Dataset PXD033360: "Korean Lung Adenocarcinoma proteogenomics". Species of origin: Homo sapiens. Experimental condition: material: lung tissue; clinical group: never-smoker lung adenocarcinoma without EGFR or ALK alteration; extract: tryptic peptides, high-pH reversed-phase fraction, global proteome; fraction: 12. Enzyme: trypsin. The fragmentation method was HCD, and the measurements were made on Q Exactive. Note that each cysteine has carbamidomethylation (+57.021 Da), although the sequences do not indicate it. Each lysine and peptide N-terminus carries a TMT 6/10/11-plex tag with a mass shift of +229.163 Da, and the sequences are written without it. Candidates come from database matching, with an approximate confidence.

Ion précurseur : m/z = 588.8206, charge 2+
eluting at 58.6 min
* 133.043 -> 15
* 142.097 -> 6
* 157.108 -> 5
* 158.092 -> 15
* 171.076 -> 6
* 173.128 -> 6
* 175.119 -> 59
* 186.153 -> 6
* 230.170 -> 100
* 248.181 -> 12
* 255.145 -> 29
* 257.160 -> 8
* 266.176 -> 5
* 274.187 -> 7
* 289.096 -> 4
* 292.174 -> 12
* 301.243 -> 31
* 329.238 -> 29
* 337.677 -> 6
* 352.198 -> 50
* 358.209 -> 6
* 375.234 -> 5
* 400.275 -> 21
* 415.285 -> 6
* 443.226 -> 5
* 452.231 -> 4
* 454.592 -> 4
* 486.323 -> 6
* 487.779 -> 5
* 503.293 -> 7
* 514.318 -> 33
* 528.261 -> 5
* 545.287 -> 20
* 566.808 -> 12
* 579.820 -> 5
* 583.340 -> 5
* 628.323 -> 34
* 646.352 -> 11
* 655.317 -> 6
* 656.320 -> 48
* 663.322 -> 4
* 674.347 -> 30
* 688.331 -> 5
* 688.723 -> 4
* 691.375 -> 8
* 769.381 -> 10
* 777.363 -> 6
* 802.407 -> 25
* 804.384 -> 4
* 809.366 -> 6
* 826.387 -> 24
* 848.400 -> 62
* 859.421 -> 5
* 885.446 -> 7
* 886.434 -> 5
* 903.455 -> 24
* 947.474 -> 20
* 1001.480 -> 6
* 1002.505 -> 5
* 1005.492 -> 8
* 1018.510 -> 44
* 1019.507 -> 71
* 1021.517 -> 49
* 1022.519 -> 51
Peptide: VANCQTVR
Certainty: 99%
Calculated monoisotopic mass: 1175.6284 Da
Share of listed intensity explained: 46%
Bonds covered: 7 of 7
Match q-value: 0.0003
Protein: Transformation/transcription domain-associated protein (TRRAP, Q9Y4A5)
Neutral mass: 1175.627 Da
Ion assignments: 230.170 tag ion, 848.400 y7, 175.119 y1, 514.318 b3, 301.243 a1, 674.347 b4, 329.238 b1, 802.407 b5, 903.455 b6, 400.275 b2, 133.043 C(cam) immonium, 158.092 y1-NH3, 646.352 a4, 257.160 y2-NH3, 885.446 b6-H2O, 503.293 y4, 274.187 y2, 486.323 a3, 777.363 y6, 358.209 y3-NH3, 886.434 b6-NH3, 579.820 parent-H2O 2+, 157.108 y1-H2O, 375.234 y3, 663.322 y5